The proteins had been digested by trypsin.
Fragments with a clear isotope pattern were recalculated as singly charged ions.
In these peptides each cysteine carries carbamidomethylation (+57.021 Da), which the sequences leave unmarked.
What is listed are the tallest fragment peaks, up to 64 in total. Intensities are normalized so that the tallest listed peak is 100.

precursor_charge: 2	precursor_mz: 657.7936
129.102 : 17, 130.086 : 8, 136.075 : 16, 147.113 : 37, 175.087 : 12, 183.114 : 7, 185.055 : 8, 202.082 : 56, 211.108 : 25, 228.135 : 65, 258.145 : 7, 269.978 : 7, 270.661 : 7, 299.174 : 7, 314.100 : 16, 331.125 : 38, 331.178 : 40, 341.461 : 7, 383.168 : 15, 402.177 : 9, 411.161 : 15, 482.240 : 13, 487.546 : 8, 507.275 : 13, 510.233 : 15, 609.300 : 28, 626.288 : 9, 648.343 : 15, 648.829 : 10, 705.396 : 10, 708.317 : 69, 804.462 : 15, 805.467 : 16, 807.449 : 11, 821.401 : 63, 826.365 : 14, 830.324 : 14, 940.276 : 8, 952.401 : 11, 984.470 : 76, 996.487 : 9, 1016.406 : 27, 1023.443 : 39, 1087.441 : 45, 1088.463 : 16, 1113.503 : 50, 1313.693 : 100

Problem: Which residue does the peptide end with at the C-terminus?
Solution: Lysine (K).

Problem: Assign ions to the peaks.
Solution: 147.11 -> y1; 708.32 -> y5; 821.40 -> y6; 984.47 -> y7; 1113.50 -> y8; 202.08 -> b2; 331.13 -> b3; 129.10 -> y1-H2O; 130.09 -> y1-NH3; 185.06 -> b2-NH3; 314.10 -> b3-NH3; 136.08 -> Y immonium

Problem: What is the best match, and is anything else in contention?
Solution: SNEYICQCIK (confidence 0.99)

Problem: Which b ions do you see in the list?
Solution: b2 and b3.

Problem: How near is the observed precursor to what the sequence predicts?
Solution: The m/z calculates to 657.7945, so the error is -1.3 ppm.